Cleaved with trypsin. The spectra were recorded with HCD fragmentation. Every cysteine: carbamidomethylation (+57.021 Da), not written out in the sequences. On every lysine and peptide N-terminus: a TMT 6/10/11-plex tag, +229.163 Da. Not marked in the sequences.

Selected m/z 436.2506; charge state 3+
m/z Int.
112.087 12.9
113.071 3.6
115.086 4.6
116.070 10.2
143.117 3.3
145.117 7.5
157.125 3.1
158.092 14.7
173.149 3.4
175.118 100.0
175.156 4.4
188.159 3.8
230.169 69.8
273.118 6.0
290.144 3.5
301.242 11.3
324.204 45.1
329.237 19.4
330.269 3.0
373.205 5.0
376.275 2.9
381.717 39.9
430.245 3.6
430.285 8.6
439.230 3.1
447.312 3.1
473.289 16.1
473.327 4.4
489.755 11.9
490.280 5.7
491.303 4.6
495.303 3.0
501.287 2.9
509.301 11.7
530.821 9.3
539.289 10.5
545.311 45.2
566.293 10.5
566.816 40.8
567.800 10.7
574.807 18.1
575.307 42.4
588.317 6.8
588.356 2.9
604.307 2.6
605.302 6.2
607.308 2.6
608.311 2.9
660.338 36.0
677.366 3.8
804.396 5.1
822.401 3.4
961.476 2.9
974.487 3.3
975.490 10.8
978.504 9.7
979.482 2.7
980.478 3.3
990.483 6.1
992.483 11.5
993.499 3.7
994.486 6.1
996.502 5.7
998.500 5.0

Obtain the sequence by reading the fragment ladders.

Precursor neutral mass is 1305.730 Da (m/z 436.2506, charge state 3+).

y ions read from the C-terminal end; the starting point is water plus a proton (19.018):
y1 175.118: +156.100 = R
y2 290.144: +115.026 = D
y? 978.504: +688.360 = an unassigned stretch
The gap from the last y ion to the whole peptide (MH+) is 328.23, which corresponds to V with the terminal +229.16

From the N-terminus, the b series, with one proton (1.007) as its origin:
b1 329.237: +328.230 = V with the terminal +229.16
b2 430.285: +101.048 = T
b3 545.311: +115.026 = D
b4 660.338: +115.027 = D
The gap from the last b ion to the whole peptide (MH+, less water) is 628.39, which corresponds to an unassigned stretch

Joining the ladders at b 660.338 and y 290.144: 357.26 = K(+229.16)

Peptide matched to the spectrum: VTDDKDR, computed mass 1305.729 Da.

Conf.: almost certain
Assignments:
y1 175.12
y2 290.14
y3++ 324.20
y4++ 381.72
y5++ 439.23
y6 978.50
y6++ 489.76
b1 329.24
b2 430.29
b3 545.31
b4 660.34
b5++ 509.30
b6++ 566.82
y1-NH3 158.09
y2-NH3 273.12
y4-NH3++ 373.21
y6-NH3 961.48
a1 301.24
prec-H2O+++ 430.25
int. DK 473.29
int. DDK 588.32
immonium R-NH3 112.09
cleaved tag 230.17